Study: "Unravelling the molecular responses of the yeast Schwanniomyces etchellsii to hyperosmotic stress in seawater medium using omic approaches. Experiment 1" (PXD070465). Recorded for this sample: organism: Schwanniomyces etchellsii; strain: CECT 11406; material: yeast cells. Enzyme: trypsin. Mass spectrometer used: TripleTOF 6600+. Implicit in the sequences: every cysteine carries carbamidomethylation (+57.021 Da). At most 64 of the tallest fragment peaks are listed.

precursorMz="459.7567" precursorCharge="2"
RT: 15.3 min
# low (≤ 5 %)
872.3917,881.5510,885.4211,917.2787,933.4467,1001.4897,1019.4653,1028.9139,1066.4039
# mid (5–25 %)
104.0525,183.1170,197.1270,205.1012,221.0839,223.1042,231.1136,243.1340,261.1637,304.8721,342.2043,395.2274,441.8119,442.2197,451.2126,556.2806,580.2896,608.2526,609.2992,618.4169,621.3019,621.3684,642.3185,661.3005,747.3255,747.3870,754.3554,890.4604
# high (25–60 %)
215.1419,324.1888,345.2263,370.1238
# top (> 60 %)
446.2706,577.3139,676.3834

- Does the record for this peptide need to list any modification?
  Negative.

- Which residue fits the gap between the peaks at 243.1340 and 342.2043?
  A difference of 99.0703 is observed; it matches valine (V), residue mass 99.0684.

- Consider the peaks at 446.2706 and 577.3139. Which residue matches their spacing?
  Observed 131.0433, residue mass 131.0405, matched to methionine (M).

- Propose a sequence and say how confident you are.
  ELVMTAVR (confidence 95%)

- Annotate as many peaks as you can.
  345.23 → y3
446.27 → y4
577.31 → y5
676.38 → y6
243.13 → b2
342.20 → b3
324.19 → b3-H2O
556.28 → b5-H2O
215.14 → a2
104.05 → imm M

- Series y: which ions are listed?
  y3, y4, y5 and y6.

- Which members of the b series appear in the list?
  b2 and b3.

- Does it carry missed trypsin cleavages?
  No missed sites.

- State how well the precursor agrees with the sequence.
  Against the calculated m/z of 459.7575, the error is -1.7 ppm.